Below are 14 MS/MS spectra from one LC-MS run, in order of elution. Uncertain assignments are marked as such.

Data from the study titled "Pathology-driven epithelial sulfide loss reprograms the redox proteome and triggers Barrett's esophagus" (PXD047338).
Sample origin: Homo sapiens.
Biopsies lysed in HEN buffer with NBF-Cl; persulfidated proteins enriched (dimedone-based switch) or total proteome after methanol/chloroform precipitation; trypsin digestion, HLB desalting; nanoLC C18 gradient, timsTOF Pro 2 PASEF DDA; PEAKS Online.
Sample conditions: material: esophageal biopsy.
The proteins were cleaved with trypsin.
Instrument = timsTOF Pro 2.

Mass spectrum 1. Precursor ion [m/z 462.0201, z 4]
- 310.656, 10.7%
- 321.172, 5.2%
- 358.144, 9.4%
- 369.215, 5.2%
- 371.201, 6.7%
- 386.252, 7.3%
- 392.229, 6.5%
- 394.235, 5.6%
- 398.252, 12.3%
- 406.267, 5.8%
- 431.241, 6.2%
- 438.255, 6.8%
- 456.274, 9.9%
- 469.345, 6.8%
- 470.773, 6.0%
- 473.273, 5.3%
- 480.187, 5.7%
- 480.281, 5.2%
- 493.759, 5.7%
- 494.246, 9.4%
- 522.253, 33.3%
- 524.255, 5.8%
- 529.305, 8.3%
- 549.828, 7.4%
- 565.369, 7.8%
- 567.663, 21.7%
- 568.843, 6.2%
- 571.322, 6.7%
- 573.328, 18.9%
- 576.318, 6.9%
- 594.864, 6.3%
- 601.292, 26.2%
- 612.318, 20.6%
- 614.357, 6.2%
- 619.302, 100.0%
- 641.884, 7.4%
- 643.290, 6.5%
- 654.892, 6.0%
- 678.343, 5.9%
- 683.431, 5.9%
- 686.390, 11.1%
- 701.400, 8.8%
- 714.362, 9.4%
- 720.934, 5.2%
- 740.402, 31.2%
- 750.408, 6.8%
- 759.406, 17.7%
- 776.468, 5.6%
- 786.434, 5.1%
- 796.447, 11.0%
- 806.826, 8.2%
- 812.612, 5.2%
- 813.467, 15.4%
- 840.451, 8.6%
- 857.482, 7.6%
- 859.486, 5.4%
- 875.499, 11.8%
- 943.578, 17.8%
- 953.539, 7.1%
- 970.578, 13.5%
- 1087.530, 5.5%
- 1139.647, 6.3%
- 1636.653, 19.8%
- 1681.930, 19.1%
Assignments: y3 321.172, y6 522.253, y7 619.302, y9 875.499, y9(2+) 438.255, b3 386.252, b8 857.482, b9 970.578, b10(2+) 549.828, y7-H2O 601.292, b7-H2O 740.402, b7-NH3(2+) 371.201, b8-NH3 840.451, b9-NH3 953.539, b17-NH3 1681.930
Rank 1: KTRPSSTVIKKPSGGSSK, probability 90%
Molecular formula: C78H141N25O26
Precursor mass error: +1.8 ppm
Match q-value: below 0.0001
Neutral mass: 1844.051 Da

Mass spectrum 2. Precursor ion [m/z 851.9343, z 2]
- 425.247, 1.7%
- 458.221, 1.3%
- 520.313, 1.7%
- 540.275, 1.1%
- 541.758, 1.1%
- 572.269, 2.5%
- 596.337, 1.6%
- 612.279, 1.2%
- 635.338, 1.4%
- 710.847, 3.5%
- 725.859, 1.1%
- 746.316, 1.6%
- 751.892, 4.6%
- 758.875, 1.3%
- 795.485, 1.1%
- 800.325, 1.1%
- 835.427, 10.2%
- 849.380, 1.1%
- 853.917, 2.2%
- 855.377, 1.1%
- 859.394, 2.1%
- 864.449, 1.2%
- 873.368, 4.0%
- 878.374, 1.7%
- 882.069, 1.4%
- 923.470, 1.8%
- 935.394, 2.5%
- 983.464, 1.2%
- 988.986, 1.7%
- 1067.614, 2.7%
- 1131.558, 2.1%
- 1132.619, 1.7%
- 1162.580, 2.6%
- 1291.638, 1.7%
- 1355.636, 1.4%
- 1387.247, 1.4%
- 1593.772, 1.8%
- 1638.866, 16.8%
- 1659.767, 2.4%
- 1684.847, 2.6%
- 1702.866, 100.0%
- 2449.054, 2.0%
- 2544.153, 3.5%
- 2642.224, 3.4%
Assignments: y4 520.313, y5 635.338, y7 864.449, y13(2+) 751.892, b4 458.221, b5 572.269, p 1702.866
Rank 1: AEKENPGLTQDIIM[+15.9949]K, probability 90%
Molecular formula: C72H123N19O26S
Precursor mass error: -3.9 ppm
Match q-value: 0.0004
Neutral mass: 1701.854 Da

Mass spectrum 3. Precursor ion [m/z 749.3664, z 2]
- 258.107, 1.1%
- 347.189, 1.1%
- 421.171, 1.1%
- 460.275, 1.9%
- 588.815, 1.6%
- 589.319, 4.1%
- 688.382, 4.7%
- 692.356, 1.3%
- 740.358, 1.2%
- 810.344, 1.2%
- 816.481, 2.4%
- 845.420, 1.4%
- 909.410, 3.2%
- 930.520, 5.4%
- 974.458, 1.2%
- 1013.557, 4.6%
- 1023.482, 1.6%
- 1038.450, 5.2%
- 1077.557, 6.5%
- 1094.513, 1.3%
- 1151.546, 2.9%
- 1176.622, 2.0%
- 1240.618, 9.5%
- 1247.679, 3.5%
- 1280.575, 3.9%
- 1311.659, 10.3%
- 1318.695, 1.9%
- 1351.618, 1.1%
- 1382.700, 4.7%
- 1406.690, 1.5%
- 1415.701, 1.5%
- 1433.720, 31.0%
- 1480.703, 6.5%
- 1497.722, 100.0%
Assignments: y4 460.275, y8 930.520, y9 1077.557, b3 421.171, b8 1038.450, b10 1280.575, b11 1351.618, y9-CH4SO 1013.557, b8-CH4SO 974.458, p-H2O(2+) 740.358, p 1497.722
Rank 1: YEQM[+15.9949]KRDAEIAK, probability 85%
Molecular formula: C63H104N18O22S
Precursor mass error: -7.4 ppm
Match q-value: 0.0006
Neutral mass: 1496.718 Da

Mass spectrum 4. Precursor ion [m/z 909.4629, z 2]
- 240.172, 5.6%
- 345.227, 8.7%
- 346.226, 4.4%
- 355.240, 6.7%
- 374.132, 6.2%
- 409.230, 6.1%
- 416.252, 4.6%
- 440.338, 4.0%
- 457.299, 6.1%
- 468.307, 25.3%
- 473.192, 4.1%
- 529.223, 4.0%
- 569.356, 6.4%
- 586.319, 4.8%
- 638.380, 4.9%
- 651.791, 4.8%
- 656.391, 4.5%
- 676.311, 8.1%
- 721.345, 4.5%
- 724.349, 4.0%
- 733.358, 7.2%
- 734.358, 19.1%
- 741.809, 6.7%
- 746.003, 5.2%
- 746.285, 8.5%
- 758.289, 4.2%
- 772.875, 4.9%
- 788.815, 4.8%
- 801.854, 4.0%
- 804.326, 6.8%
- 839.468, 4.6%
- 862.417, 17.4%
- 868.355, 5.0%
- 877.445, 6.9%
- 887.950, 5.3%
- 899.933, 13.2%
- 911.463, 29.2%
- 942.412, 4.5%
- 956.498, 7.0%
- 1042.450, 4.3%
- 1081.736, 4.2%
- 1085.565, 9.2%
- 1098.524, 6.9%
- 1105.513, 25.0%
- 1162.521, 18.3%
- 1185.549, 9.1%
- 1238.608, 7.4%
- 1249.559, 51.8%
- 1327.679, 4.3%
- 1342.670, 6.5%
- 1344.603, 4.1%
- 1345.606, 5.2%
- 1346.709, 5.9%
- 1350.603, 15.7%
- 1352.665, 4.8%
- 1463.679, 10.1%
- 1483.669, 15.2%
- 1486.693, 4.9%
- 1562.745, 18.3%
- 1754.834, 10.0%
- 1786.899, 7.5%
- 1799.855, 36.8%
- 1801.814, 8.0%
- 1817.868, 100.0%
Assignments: y3 345.227, y7 734.358, y8 862.417, y11 1105.513, y12 1162.521, y13 1249.559, y14 1350.603, y15 1463.679, y16 1562.745, b4 355.240, b6 569.356, b7 656.391, b11 956.498, y12-CH4SO 1098.524, y13-CH4SO 1185.549, y16-H2O(2+) 772.875, b7-H2O 638.380
Rank 1: AIAVLTSGGDAQGM[+15.9949]NAAVR, probability 99%
Molecular formula: C74H128N24O27S
Precursor mass error: +0.6 ppm
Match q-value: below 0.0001
Neutral mass: 1816.911 Da

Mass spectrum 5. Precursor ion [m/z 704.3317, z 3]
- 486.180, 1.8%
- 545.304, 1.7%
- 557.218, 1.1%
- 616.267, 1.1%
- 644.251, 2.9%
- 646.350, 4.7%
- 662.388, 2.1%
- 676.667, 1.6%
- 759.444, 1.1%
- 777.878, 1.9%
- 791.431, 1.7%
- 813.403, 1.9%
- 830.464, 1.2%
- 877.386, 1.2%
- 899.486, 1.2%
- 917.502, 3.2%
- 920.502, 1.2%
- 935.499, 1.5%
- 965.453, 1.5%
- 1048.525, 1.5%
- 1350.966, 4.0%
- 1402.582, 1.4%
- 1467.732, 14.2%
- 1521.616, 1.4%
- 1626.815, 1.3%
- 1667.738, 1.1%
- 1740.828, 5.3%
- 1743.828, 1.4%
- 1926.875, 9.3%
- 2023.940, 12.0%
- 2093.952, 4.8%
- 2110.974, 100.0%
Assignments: y6 662.388, y7 791.431, y9 1048.525, y14 1467.732, y15(2+) 777.878, y16(2+) 813.403, y17 1740.828, y19 1926.875, y20 2023.940, b5 486.180, b6 557.218, b7 644.251, p 2110.974
Rank 1: SPGEDASPGAGHEQEAFLGVR, probability 90%
Molecular formula: C89H135N27O33
Precursor mass error: +0.8 ppm
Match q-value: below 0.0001
Neutral mass: 2109.973 Da

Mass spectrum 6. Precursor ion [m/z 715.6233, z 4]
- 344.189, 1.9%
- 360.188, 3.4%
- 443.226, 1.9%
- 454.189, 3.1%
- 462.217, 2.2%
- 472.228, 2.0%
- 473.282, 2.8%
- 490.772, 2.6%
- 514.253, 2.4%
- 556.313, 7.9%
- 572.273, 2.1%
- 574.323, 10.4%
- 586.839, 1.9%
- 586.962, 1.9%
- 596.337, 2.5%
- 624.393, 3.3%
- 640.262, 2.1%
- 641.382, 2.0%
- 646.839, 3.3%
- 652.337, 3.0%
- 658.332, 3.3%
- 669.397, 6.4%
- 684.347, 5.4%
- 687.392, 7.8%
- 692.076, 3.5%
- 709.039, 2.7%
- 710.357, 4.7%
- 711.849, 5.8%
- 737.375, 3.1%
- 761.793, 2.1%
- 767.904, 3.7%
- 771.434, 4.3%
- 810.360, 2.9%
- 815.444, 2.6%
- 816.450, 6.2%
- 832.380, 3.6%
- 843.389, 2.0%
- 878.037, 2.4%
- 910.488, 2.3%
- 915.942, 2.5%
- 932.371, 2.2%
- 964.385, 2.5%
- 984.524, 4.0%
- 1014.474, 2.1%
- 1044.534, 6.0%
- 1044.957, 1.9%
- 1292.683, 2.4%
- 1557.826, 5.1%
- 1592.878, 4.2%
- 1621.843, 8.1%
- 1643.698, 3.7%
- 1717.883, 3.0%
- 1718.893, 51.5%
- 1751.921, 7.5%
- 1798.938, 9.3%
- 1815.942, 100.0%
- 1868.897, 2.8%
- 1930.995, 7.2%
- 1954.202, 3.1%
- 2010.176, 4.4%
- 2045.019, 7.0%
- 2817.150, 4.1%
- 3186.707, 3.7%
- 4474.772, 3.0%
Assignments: y11 1292.683, y11(2+) 646.839, y13(2+) 767.904, y14 1621.843, y15 1718.893, y16 1815.942, y17 1930.995, y18 2045.019, b3 360.188, b4 473.282, b5 574.323, b9 1044.534, y16-NH3 1798.938, b5-H2O 556.313, b6-H2O 669.397
Rank 1: VLM[+15.9949]LTLQNDPPSLETGVQDKEM[+15.9949]LKK, probability 90%
Molecular formula: C123H211N31O42S2
Precursor mass error: -4.5 ppm
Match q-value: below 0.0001
Neutral mass: 2858.464 Da

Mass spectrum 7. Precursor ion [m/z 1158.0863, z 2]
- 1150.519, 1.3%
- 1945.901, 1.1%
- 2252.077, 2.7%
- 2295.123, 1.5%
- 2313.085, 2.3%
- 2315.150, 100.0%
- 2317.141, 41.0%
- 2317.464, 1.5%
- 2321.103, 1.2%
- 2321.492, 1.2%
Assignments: no ion series assigned
Rank 1: YLPRPANPDEIGNFIDENLK, probability 60%
Neutral mass: 2314.158 Da

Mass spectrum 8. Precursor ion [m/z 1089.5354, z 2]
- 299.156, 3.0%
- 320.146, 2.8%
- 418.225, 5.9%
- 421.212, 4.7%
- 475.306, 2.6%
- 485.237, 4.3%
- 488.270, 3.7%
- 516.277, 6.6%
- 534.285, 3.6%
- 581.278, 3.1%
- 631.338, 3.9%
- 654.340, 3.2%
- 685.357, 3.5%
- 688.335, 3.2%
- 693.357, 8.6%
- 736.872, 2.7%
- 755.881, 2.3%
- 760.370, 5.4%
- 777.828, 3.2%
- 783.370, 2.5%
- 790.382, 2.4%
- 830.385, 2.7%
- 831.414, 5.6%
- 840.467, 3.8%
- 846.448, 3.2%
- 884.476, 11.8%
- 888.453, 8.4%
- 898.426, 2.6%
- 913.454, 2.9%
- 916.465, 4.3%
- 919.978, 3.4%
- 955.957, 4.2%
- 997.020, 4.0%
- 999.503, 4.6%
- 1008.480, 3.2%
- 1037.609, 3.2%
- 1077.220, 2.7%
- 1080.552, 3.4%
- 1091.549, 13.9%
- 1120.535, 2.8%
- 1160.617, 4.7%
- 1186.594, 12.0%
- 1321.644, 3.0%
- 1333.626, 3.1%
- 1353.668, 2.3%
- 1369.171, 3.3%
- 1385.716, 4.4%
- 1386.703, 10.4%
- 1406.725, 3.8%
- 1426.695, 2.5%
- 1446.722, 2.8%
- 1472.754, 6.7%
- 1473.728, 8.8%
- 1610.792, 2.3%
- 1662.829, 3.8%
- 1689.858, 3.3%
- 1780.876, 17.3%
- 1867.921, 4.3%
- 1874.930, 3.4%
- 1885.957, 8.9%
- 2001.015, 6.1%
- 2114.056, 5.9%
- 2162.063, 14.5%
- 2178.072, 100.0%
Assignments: y4 418.225, y7 760.370, y8 831.414, y12 1186.594, y13 1333.626, y14 1446.722, b11 1120.535
Rank 1: M[+15.9949]GIDISVLM[+15.9949]GANIANEVAAEK, probability 90%
Molecular formula: C91H156N24O33S2
Precursor mass error: -6.7 ppm
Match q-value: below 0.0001
Neutral mass: 2177.056 Da

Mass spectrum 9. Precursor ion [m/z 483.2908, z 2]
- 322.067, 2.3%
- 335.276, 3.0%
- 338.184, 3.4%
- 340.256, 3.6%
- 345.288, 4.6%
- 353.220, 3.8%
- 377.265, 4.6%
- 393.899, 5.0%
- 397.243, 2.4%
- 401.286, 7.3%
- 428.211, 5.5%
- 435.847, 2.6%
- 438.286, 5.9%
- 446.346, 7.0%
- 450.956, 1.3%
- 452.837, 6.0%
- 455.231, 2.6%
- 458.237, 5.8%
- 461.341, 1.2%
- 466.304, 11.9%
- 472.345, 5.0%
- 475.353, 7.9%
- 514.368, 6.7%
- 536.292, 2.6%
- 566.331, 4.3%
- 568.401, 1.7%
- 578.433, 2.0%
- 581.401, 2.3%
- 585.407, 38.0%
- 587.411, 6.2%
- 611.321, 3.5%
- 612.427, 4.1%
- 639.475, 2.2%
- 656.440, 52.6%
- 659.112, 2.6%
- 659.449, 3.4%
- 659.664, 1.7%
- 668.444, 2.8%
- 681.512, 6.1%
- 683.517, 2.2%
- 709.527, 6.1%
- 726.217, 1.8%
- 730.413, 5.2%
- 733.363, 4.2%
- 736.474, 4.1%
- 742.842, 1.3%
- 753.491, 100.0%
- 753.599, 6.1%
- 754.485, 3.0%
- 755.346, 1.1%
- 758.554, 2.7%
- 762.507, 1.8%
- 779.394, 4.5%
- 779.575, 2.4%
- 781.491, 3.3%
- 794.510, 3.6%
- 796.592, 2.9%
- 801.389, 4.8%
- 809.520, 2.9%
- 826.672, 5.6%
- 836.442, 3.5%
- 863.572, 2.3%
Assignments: y5 585.407, y6 656.440, y7 753.491, y7-NH3 736.474, internal PALIA 466.304
Rank 1: [-17.0265]-QTPALIALR, probability 80%
Neutral mass: 964.567 Da

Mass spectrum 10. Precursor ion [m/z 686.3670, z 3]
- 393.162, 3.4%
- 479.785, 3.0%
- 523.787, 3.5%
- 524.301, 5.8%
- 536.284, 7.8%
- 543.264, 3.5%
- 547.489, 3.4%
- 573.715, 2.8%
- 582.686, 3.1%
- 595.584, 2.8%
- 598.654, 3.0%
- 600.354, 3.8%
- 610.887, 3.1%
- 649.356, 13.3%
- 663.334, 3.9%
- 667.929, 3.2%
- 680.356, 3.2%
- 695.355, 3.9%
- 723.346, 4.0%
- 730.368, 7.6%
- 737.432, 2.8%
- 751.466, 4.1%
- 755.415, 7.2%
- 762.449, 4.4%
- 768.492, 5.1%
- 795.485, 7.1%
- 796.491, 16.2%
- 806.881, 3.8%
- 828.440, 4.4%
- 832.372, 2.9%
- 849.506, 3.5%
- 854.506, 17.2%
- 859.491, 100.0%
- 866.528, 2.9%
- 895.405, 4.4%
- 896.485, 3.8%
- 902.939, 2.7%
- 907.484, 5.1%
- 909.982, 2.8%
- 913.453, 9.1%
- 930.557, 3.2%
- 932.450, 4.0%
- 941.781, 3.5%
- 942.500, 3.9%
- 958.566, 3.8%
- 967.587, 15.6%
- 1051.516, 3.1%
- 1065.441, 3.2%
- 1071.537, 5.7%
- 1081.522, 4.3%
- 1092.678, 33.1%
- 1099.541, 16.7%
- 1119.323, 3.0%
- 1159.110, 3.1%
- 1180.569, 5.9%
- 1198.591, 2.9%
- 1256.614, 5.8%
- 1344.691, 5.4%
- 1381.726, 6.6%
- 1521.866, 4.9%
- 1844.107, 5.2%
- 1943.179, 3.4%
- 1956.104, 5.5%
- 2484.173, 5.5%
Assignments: y5 649.356, y6 762.449, y7 859.491, y8 958.566, y8(2+) 479.785, b8 913.453, b9 1099.541, b10 1198.591, y12-CH4SO 1381.726, b9-H2O 1081.522, a9 1071.537, p-H2O(3+) 680.356
Rank 1: EQIKLDEGWVPLEIM[+15.9949]IK, probability 90%
Molecular formula: C94H153N21O28S
Precursor mass error: -6.0 ppm
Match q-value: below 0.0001
Neutral mass: 2056.079 Da

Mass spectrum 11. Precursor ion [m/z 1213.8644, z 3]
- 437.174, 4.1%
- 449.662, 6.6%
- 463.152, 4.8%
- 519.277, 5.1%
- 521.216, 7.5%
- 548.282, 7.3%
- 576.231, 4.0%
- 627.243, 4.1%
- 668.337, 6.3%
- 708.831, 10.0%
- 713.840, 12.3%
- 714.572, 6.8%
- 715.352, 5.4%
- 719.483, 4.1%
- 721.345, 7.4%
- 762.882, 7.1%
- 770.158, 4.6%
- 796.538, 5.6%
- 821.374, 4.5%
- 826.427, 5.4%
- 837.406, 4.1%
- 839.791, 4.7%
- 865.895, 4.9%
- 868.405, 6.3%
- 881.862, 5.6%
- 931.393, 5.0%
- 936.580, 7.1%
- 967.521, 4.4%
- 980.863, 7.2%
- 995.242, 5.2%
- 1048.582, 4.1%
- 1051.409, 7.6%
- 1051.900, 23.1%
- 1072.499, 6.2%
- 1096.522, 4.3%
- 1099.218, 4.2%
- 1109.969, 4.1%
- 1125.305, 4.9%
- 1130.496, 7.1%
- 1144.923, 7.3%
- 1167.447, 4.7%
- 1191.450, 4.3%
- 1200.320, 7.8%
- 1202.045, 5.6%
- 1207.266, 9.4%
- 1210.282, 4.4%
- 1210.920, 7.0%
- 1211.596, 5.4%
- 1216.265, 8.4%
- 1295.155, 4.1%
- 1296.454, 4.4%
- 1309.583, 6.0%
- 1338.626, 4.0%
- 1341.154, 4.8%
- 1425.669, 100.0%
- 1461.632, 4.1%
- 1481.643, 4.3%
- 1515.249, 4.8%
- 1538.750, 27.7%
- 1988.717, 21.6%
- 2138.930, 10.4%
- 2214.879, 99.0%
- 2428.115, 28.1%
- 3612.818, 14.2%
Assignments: y7 721.345, y8 868.405, y10 1072.499, y13 1425.669, y14 1538.750, y15(2+) 826.427, b5 576.231, b11 1296.454, b17 1988.717, b19 2214.879, internal EYLI 519.277
Rank 1: ALM[+15.9949]DEEDM[+15.9949]DDVVDADEYLIPQQGFFSSPSTSR, probability 90%
Molecular formula: C154H231N37O61S2
Precursor mass error: +4.4 ppm
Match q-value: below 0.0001
Neutral mass: 3638.571 Da

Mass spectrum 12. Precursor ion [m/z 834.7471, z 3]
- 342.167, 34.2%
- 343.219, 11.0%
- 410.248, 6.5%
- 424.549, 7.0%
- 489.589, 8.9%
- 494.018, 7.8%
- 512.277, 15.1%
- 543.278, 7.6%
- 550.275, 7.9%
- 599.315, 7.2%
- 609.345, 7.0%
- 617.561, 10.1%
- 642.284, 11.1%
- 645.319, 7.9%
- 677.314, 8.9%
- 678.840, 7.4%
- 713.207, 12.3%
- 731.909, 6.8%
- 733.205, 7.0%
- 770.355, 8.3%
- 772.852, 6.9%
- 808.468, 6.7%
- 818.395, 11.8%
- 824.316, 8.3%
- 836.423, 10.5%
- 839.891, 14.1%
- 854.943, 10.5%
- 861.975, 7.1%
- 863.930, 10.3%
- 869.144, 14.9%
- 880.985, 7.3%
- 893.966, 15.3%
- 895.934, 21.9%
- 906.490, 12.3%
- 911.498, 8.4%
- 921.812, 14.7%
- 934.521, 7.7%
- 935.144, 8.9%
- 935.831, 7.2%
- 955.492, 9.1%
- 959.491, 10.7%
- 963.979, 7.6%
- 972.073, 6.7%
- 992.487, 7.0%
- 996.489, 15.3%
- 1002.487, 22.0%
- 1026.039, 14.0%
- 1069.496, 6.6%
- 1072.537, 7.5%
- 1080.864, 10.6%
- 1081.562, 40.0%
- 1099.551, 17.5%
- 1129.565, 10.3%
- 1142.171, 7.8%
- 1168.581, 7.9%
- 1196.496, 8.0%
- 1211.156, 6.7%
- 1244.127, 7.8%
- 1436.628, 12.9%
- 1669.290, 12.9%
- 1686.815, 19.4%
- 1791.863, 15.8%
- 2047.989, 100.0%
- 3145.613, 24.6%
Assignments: y7 818.395, y9 1002.487, y10 1099.551, y10(2+) 550.275, y12(2+) 678.840, y16(2+) 895.934, y19 2047.989, b3 342.167, b5 512.277, b6 599.315, y16-CH4SO(2+) 863.930, y20-NH3(2+) 1072.537
Rank 1: [+42.0106]-ADLLGSILSSM[+15.9949]EKPPSLGDQETR, probability 90%
Molecular formula: C105H176N28O40S
Precursor mass error: -5.0 ppm
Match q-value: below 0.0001
Neutral mass: 2501.219 Da

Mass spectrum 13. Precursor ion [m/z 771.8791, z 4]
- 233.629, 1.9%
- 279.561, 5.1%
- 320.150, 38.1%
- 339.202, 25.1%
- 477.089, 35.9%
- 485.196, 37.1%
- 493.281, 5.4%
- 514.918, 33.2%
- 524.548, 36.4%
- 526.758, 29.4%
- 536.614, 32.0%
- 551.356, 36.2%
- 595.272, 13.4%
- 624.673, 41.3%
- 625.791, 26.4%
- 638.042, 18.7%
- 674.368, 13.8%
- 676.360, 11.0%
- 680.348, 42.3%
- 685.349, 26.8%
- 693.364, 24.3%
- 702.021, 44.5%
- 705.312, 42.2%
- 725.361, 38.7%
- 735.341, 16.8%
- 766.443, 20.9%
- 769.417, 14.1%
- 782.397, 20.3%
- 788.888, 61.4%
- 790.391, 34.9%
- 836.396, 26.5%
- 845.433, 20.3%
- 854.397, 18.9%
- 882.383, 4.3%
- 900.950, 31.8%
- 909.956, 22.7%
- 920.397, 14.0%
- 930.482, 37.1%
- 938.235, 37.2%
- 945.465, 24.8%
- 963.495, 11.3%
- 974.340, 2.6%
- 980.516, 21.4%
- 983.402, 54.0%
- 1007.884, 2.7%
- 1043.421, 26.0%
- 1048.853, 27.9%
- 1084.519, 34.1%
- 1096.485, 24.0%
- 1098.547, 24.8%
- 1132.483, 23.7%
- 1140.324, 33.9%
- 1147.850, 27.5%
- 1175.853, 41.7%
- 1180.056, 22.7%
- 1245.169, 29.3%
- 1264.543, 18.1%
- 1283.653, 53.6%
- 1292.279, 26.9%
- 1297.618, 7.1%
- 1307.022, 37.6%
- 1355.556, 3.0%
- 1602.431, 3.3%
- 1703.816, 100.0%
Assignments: y4 551.356, y14(2+) 788.888, y15(2+) 845.433, y16(2+) 909.956, y17(2+) 945.465, b6 705.312, b8 983.402, b9 1096.485, y11-H2O 1283.653, y16-H2O(2+) 900.950
Rank 1: DVQNTFYDIVAELGAM[+15.9949]EHAQAVDYIKK, probability 90%
Molecular formula: C137H210N34O45S
Precursor mass error: -1.2 ppm
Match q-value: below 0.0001
Neutral mass: 3083.487 Da

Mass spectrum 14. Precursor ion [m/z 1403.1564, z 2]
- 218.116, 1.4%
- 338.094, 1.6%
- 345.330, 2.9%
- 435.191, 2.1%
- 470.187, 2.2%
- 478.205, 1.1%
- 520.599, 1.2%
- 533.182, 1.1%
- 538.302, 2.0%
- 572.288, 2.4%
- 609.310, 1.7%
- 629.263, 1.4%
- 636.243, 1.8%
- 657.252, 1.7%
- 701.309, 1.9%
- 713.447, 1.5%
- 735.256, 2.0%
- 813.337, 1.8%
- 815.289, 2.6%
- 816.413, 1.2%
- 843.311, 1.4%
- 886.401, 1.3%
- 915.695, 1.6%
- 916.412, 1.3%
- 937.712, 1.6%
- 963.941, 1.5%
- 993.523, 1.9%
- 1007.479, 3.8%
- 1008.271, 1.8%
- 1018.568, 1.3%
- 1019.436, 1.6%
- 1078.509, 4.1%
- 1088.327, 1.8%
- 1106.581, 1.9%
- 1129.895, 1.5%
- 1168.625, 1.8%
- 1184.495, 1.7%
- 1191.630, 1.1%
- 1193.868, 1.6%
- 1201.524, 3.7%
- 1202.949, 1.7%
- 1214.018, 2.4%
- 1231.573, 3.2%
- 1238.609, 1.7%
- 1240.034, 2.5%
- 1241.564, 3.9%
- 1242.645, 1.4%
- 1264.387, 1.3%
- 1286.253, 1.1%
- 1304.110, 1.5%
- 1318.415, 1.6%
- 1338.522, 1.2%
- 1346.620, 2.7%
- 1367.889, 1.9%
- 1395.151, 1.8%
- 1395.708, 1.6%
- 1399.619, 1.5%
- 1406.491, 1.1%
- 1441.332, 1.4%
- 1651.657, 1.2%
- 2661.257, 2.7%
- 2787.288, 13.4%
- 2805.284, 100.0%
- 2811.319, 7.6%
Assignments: y8 1007.479, y9 1078.509, y10 1191.630, b6 701.309, b10 1201.524, b7-NH3 813.337, b10-NH3 1184.495
Rank 1: SLQENEEEEIGNLELAWDM[+15.9949]LDLAK, probability 60%
Neutral mass: 2804.298 Da